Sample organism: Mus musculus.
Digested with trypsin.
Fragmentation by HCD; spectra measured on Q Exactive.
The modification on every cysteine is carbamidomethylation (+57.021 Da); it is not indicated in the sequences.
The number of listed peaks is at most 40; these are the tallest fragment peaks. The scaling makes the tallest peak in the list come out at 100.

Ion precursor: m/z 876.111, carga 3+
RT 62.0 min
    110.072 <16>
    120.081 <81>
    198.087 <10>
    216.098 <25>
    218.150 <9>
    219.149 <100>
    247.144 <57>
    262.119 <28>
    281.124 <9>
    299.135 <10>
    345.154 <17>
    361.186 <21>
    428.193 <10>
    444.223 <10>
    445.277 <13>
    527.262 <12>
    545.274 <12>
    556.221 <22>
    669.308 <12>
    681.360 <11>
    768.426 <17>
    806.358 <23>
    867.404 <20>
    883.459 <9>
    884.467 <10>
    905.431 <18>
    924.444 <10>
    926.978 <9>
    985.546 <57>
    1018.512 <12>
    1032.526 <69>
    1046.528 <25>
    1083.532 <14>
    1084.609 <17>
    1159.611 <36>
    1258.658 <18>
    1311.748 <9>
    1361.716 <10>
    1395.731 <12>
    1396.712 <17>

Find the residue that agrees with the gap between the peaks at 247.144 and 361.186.
Subtraction gives 114.042, which matches the residue mass of asparagine (N) (114.043).

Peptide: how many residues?
A total of 23 residues.

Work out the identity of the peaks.
110.072 Imm-H
120.081 Imm-F
198.087 internal NT-H2O
216.098 internal NT
218.150 y2
219.149 a2
247.144 b2
262.119 internal FN
361.186 b3
444.223 b4-H2O
445.277 y4
545.274 b5-H2O
556.221 internal PDDLD
669.308 internal PDDLDL
768.426 y7
883.459 y8
884.467 y8 iso1
1032.526 y18²⁺
1046.528 y9
1159.611 y10
1258.658 y11
1395.731 y12

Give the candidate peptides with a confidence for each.
VFNTTPDDLDLHVIYDVSHNIAK
P(correct): 99%

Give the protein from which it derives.
RNA-splicing ligase RtcB homolog (Rtcb, Q99LF4), residues 335 to 357.